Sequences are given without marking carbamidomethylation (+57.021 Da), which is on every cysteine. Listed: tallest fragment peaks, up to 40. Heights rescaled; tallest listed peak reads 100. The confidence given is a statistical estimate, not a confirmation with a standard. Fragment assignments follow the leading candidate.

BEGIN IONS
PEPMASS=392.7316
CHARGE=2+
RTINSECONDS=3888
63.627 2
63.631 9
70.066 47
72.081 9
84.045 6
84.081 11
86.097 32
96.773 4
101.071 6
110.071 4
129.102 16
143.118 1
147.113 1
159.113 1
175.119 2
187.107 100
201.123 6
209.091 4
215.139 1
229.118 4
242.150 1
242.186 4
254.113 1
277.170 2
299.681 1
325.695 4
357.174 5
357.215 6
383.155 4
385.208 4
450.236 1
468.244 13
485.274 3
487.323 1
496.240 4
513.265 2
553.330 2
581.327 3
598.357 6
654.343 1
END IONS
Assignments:
imm. P: 70.066
imm. Q-NH3: 84.045
imm. K-NH3: 84.081
imm. L/I: 86.097
imm. Q: 101.071
y(2): 187.107
int. DL-CO: 201.123
int. DL: 229.118
int. LQ: 242.150
b(2): 242.186
b(5)++: 299.681
int. DLQ: 357.174
b(3): 357.215
int. KDLQ: 485.274
b(5)-NH3: 581.327
b(5): 598.357
y(6)-NH3: 654.343
Candidate sequences:
1) LKDLQPA [60%]
2) something else [40%]
Observed mass: 783.449 Da

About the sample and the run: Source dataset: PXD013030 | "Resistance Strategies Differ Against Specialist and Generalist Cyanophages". Experimental condition: organism: Synechococcus; treatment: cyanophage infection. Enzyme used for proteolysis: trypsin. Mass spectrometer Q Exactive, fragmentation HCD.